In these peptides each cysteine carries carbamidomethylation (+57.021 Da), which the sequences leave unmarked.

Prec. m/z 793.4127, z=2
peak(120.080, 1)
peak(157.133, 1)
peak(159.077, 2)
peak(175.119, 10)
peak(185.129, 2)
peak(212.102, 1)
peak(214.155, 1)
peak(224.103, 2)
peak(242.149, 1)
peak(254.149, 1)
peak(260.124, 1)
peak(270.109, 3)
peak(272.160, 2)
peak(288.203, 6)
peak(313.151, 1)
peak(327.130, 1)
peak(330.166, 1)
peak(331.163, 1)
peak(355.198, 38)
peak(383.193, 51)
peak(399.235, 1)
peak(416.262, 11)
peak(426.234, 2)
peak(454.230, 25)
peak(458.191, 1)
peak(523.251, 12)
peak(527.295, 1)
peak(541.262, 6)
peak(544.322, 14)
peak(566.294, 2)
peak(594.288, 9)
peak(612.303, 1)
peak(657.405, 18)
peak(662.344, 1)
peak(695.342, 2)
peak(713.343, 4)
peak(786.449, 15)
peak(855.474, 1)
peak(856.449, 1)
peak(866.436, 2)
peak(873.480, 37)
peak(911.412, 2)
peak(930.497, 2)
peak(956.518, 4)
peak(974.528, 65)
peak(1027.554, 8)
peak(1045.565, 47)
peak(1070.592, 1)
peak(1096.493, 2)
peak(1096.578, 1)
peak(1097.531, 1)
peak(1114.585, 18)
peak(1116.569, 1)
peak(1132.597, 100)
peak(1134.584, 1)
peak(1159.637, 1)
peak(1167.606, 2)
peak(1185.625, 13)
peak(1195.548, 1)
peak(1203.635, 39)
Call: [Gln->pyro-Glu]-QSALASATSELQQLR [99%]
Molecular formula: C66H112N20O25
Intensity explained: 96%
Backbone bonds with an ion: 12 of 14
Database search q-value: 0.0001
Neutral mass: 1584.811 Da
Interpreted peaks: 175.119 is y1, 288.203 is y2, 416.262 is y3, 544.322 is y4, 657.405 is y5, 786.449 is y6, 873.480 is y7, 974.528 is y8, 1045.565 is y9, 1132.597 is y10, 1203.635 is y11, 270.109 is b3, 383.193 is b4, 454.230 is b5, 541.262 is b6, 612.303 is b7, 713.343 is b8, 399.235 is y3-17, 527.295 is y4-17, 855.474 is y7-18, 856.449 is y7-17, 956.518 is y8-18, 1027.554 is y9-18, 1114.585 is y10-18, 1185.625 is y11-18, 523.251 is b6-18, 594.288 is b7-18, 695.342 is b8-18, 911.412 is b10-18, 355.198 is a4, 426.234 is a5, 157.133 is internal AL-28, 159.077 is internal SA, 185.129 is internal AL, 214.155 is internal LQ-28, 242.149 is internal LQ, 254.149 is internal SAL-18, 260.124 is internal SAT, 272.160 is internal SAL, 330.166 is internal SEL, 331.163 is internal ASAT

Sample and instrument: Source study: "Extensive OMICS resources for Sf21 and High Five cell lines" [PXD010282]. Species listed for the study: Spodoptera frugiperda and Trichoplusia ni. Sample details: strain: High Five; material: cells; extract: tryptic peptides, high pH reversed-phase prefractionated; method: MaxQuant Andromeda peak list, HCD FTMS. Cleavage enzyme: trypsin. The peak lists were processed by MaxQuant, which moves fragments of known charge to their 1+ m/z.